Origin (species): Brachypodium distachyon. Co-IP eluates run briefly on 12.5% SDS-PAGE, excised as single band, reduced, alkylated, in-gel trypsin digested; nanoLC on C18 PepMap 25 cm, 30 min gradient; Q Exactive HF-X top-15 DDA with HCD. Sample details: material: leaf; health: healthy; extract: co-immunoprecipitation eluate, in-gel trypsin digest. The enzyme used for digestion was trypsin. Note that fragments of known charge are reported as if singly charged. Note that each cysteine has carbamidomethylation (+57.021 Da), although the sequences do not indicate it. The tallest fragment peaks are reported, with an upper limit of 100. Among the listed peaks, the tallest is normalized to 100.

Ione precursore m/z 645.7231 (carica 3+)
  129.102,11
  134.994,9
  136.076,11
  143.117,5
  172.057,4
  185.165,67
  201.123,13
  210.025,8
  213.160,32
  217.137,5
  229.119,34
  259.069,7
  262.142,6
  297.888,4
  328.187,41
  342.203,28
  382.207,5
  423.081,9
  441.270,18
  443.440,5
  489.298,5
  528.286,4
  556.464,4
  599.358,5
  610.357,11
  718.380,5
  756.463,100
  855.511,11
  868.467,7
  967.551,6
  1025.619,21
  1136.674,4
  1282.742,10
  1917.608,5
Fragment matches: 129.102 y1-H2O, 185.165 a2, 201.123 int DI-CO, 213.160 b2, 229.119 int DI, 262.142 y2, 328.187 b3, 342.203 int DIL, 441.270 b4, 489.298 y4, 610.357 int PGIKVD, 756.463 y7, 967.551 b9, 1025.619 y10, 1136.674 y11-NH3, 1282.742 y12
Best candidate: IVDILVEQGIVPGIKVDK
ID confidence: near certain, 99%
Modifications: none
Molecular formula: C89H155N21O26
Calculated mass: 1934.1452 Da
Precursor mass error: +1.2 ppm
Cleavages seen: 9 of 17
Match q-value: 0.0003
Source protein: Fructose-bisphosphate aldolase (LOC100836194, I1IN47)
Protein positions: 122-139
Taxon: Brachypodium distachyon
Observed mass: 1934.147 Da